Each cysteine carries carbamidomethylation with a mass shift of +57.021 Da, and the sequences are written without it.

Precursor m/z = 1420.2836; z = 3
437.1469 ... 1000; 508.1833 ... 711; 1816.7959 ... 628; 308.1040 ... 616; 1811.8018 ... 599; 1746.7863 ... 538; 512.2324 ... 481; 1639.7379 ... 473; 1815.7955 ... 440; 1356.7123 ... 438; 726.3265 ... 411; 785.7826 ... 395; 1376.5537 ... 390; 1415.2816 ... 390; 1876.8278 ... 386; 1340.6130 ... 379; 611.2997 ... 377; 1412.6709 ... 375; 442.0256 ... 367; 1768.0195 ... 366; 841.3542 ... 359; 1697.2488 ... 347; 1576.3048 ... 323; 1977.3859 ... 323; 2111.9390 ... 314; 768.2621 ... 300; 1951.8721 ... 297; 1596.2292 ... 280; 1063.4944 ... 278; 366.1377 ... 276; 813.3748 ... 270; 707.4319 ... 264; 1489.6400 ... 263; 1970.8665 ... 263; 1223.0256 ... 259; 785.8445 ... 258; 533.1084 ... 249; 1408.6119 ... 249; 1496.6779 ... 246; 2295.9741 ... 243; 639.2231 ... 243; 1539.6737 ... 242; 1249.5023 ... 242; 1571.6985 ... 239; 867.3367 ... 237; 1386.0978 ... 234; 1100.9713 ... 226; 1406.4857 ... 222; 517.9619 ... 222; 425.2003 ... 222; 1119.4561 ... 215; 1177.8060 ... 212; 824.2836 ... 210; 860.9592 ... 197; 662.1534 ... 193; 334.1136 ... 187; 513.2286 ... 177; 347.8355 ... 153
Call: CFEAMEVDSLSSSHPVSTHVENPTQIQEMFDDVSYDK, probability 90%
Formula: C181H272N46O67S3; Monoisotopic mass: 4257.8453 Da; Error: -3.8 ppm; Intensity explained: 37%; Bonds covered: 16 of 36; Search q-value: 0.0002; Observed mass: 4257.829 Da
Peak assignments: 425.2003 -> y3, 512.2324 -> y4, 611.2997 -> y5, 726.3265 -> y6, 841.3542 -> y7, 1119.4561 -> y9, 1376.5537 -> y11, 1489.6400 -> y12, 1815.7955 -> y15, 308.1040 -> b2, 437.1469 -> b3, 508.1833 -> b4, 639.2231 -> b5, 768.2621 -> b6, 867.3367 -> b7, 1100.9713 -> b20(2+), 1816.7959 -> y15 13C

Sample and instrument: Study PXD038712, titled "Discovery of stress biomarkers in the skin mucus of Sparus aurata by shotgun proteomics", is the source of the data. The sample was prepared from Sparus aurata. Proteins were digested with trypsin. Analysis was carried out on Q Exactive.